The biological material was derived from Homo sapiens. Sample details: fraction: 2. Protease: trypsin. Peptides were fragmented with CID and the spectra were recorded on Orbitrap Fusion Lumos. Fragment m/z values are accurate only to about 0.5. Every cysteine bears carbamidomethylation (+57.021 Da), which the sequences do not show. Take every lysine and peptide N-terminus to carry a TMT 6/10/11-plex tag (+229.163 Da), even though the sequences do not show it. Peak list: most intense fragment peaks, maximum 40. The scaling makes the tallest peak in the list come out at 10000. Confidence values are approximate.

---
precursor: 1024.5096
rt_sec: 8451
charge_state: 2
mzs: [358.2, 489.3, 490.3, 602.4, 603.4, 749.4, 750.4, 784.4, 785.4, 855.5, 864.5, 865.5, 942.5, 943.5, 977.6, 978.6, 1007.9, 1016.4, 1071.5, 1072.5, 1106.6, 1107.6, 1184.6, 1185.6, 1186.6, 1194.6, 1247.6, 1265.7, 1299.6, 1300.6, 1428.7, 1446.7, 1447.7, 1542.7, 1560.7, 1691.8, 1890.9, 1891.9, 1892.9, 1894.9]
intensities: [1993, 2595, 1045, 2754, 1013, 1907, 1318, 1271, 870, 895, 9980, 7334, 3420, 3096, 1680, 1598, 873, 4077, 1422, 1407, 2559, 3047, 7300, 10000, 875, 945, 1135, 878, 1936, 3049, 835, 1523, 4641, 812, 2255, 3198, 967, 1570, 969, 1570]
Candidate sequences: {"QMLFDLESAYNAFNR": 0.99}
Precursor error: +0.5 ppm; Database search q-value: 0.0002; Species: Homo sapiens
What each peak is: 864.5 [b5], 1184.6 [y10], 1016.4 [precursor-NH3^2+], 942.5 [y8], 602.4 [b3], 489.3 [b2], 1106.6 [b7], 358.2 [b1], 1299.6 [y11], 749.4 [b4], 977.6 [b6], 1446.7 [y12], 1071.5 [y9], 784.4 [y6], 1247.6 [b9-NH3], 603.4 [b3 iso1], 855.5 [y7], 1428.7 [y12-H2O], 1542.7 [y13-NH3]